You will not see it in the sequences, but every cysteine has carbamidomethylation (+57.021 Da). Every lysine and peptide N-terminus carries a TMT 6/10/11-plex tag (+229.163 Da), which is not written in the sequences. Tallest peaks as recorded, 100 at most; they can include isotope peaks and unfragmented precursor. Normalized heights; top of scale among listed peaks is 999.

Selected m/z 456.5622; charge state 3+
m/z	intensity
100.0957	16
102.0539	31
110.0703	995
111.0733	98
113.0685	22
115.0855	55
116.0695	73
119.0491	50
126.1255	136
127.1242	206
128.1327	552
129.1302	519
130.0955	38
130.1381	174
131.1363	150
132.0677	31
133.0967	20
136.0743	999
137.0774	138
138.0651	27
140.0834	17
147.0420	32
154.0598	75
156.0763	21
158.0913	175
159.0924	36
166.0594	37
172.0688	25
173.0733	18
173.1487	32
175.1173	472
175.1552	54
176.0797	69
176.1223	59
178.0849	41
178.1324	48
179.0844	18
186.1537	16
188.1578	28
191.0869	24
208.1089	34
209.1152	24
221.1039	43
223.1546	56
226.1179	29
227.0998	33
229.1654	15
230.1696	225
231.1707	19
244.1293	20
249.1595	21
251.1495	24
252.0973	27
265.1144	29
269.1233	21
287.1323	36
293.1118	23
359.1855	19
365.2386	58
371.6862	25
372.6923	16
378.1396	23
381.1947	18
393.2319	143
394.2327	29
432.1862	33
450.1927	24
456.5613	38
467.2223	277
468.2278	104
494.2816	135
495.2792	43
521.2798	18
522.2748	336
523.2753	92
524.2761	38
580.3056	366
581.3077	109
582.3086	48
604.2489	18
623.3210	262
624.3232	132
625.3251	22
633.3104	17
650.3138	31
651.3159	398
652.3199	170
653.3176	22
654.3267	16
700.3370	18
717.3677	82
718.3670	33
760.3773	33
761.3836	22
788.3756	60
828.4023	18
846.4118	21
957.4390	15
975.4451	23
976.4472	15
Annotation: 136.0743 immonium Y | 110.0703 immonium H | 128.1327 reporter ion | 129.1302 reporter ion | 175.1173 y1 | 651.3159 b3 | 580.3056 y4 | 522.2748 b2 | 467.2223 y3 | 623.3210 a3 | 230.1696 tag ion | 127.1242 reporter ion | 158.0913 y1-NH3 | 130.1381 reporter ion | 652.3199 b3 iso1 | 131.1363 reporter ion | 393.2319 b1 | 137.0774 immonium Y iso1 | 126.1255 reporter ion | 494.2816 a2 | 624.3232 a3 iso1 | 581.3077 y4 iso1 | 468.2278 y3 iso1 | 111.0733 immonium H iso1 | 523.2753 b2 iso1 | 717.3677 y5 | 788.3756 b4 | 176.1223 y1 iso1 | 365.2386 a1 | 223.1546 internal-HL-CO | 582.3086 y4 iso2 | 456.5613 parent^3+ | 524.2761 b2 iso2 | 287.1323 y2-NH3 | 159.0924 y1-NH3 iso1 | 718.3670 y5 iso1 | 760.3773 a4 | 102.0539 immonium E | 265.1144 internal-YE-CO | 394.2327 b1 iso1 | 251.1495 internal-HL | 450.1927 y3-NH3 | 975.4451 y7 | 293.1118 internal-YE | 653.3176 b3 iso2 | 761.3836 a4 iso1 | 625.3251 a3 iso2 | 846.4118 y6 | 359.1855 y5^2+ | 231.1707 tag ion iso1 | 700.3370 y5-NH3 | 828.4023 y6-H2O | 633.3104 b3-H2O | 654.3267 b3 iso3 | 957.4390 y7-H2O | 976.4472 y7 iso1
Best match: YEEHLYER
Conf.: near certain, 99%
Bond coverage: 6 of 7
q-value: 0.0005
From protein: Glutathione S-transferase class-mu 26 kDa isozyme (P08515)
Measured neutral mass: 1366.665 Da

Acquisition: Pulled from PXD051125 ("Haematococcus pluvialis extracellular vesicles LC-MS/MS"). Conditions of this sample: organism: Haematococcus pluvialis; material: extracellular vesicles from culture medium; treatment: high light (350 µmol/m2/s) and sodium acetate (45 mM) stress; extract: exosome protein extraction kit, tryptic peptides; method: TMT labelling, HPLC fractionation, LC-MS/MS. Proteins were subjected to digestion with trypsin.